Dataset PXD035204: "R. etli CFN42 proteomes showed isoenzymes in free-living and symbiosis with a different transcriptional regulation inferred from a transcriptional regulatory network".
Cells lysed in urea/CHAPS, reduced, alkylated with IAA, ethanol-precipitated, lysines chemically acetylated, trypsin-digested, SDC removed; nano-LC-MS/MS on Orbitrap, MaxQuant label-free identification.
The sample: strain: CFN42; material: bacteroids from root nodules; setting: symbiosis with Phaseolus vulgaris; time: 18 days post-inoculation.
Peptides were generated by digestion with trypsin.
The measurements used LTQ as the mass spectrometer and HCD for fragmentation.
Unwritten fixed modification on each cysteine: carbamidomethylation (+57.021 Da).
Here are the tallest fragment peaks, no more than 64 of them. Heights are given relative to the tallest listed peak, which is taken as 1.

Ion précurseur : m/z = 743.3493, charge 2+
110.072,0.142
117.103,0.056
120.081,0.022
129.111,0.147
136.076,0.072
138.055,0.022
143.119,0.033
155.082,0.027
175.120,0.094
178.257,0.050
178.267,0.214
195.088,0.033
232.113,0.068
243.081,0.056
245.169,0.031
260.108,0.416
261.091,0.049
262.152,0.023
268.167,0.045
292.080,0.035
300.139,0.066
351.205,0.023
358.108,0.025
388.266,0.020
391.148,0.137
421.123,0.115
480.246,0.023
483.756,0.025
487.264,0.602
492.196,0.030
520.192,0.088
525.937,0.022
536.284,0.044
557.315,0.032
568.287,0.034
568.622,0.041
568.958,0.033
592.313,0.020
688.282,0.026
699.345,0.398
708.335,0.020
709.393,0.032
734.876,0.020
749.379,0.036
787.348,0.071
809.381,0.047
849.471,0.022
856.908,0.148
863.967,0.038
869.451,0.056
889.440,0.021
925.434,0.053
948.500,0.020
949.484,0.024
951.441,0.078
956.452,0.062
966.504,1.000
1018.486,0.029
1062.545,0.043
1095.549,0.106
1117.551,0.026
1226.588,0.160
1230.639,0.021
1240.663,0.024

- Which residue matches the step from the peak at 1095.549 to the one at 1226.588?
  Peak-to-peak difference 131.039; matches methionine (M), residue mass 131.040.

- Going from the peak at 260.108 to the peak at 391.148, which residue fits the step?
  The step is 131.040; methionine (M) has residue mass 131.040 and matches it.

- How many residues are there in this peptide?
  13 amino acid residues.

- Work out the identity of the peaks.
  175.120 -> y1 +R, 262.152 -> y2 +S, 487.264 -> y4 +PQ, 699.345 -> y6 +PD, 869.451 -> y8 +GI, 966.504 -> y9 +P, 483.756 -> y9^2+, 1095.549 -> y10 +E, 1226.588 -> y11 +M, 260.108 -> b2 +VC, 391.148 -> b3 +M, 520.192 -> b4 +E, 787.348 -> b7 +PGI, 948.500 -> y9-18, 949.484 -> y9-17, 232.113 -> a2, 492.196 -> a4, 155.082 -> internal-PG, 243.081 -> internal-ME-18, 261.091 -> internal-ME, 268.167 -> internal-PGI, 292.080 -> internal-CM, 421.123 -> internal-CME, 480.246 -> internal-PGIPD

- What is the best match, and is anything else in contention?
  VCMEPGIPDPQSR (confidence 0.99)

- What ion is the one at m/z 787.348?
  m/z 787.348 is assigned as b7, that is, the first 7 residues (VCMEPGI), charge 1+.

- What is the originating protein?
  Probable zinc-dependent alcohol dehydrogenase protein (RHE_PE00181, Q2K0H2), residues 85 to 97.

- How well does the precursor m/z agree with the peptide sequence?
  Since the calculated m/z is 743.3449, the error works out to +6.0 ppm.

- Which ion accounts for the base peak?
  The peak at m/z 966.504 comes from y9, that is, the last 9 residues (PGIPDPQSR), charge 1+.